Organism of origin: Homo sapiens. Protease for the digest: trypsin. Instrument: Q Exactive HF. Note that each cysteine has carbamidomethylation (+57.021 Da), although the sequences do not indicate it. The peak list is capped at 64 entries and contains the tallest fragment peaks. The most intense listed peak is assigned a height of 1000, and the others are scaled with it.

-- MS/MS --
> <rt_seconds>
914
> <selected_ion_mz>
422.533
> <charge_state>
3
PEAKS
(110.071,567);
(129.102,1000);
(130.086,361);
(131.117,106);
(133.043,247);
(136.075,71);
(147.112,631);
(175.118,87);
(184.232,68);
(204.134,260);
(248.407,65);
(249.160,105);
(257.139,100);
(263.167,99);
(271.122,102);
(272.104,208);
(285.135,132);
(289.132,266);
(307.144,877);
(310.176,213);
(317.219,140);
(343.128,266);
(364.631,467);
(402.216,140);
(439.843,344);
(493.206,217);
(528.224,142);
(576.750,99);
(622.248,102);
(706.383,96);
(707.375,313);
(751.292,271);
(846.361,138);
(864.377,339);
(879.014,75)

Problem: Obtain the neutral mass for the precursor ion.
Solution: M = (m/z − 1.00728) × 3 = 1264.577 Da.

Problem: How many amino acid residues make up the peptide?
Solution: 10 amino acid residues.

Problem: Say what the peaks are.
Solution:
129.102 → y1-H2O
130.086 → y1-NH3
133.043 → imm(C(cam))
147.112 → y1
289.132 → y2-H2O
307.144 → y2
402.216 → b3
493.206 → y4
576.750 → y9^2
622.248 → y5
751.292 → y6
846.361 → y7-H2O
864.377 → y7

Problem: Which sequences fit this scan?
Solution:
* LCKIEEADCK [secure]

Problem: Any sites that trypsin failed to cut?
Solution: 1 missed, following K3.